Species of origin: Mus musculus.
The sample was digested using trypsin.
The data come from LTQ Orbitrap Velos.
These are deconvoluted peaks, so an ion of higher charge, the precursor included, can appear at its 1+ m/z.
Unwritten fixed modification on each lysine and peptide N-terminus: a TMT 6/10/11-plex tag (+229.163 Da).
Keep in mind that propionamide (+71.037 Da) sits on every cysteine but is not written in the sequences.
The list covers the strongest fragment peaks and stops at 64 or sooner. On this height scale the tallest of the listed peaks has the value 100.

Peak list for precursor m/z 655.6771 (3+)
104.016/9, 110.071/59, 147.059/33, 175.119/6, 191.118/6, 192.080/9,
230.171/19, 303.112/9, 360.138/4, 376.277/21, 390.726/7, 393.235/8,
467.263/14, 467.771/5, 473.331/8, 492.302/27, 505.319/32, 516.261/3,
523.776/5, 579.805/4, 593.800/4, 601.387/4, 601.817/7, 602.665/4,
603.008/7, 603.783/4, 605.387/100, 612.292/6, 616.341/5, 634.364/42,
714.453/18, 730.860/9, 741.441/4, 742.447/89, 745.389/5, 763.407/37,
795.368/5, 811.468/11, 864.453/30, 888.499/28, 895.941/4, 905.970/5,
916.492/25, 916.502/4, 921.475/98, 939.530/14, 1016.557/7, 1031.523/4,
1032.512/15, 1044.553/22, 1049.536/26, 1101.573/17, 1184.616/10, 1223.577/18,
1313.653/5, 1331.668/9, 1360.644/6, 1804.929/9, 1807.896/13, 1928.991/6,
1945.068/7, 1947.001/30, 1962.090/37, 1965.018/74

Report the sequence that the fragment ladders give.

Taking the precursor at m/z 655.6771 with its charge of 3+, we get a neutral mass of 1964.009 Da.

Starting from water plus a proton (19.018), the y series reads from the C-terminus:
y1 376.277: +357.259 = K(+229.16)
y2 505.319: +129.042 = E
y3 634.364: +129.045 = E
y4 763.407: +129.043 = E
y5 864.453: +101.046 = T
y6 921.475: +57.022 = G
y7 1049.536: +128.061 = Q
y8 1223.577: +174.041 = C(+71.04)
y9 1360.644: +137.067 = H
Subtract the last y ion from the whole peptide (MH+): 604.37 = residues not identified by this step

With a proton (1.007) as the starting point, the b ladder from the N-terminus reads:
b1 393.235: +392.228 = Y with the terminal +229.16
b2 492.302: +99.067 = V
b3 605.387: +113.085 = L/I
b4 742.447: +137.060 = H
b5 916.492: +174.045 = C(+71.04)
b6 1044.553: +128.061 = Q
b7 1101.573: +57.020 = G
b9 1331.668: +230.095 = a gap that may be E + T, or M + V (this step gives no order)
Last b ion to MH+ minus water: 615.34 = residues not identified by this step

The spectrum is assigned to YVLHCQGTEEEK, calculated mass 1964.008 Da. Caveat: nothing in these steps tells L from I.

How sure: 0.99
Annotated peaks:
mz,ion
110.071,immonium H
230.171,whole tag
303.112,internal CQ
360.138,internal CQG
376.277,y1
393.235,b1
492.302,b2
505.319,y2
516.261,y7-H2O²⁺
601.817,b8²⁺
603.783,y8-NH3²⁺
605.387,b3
612.292,y8²⁺
634.364,y3
714.453,a4
730.860,b10²⁺
742.447,b4
745.389,y4-H2O
763.407,y4
864.453,y5
888.499,a5
916.492,b5
921.475,y6
1016.557,a6
1031.523,y7-H2O
1032.512,y7-NH3
1044.553,b6
1049.536,y7
1101.573,b7
1184.616,b8-H2O
1223.577,y8
1313.653,b9-H2O
1331.668,b9
1360.644,y9
1965.018,prec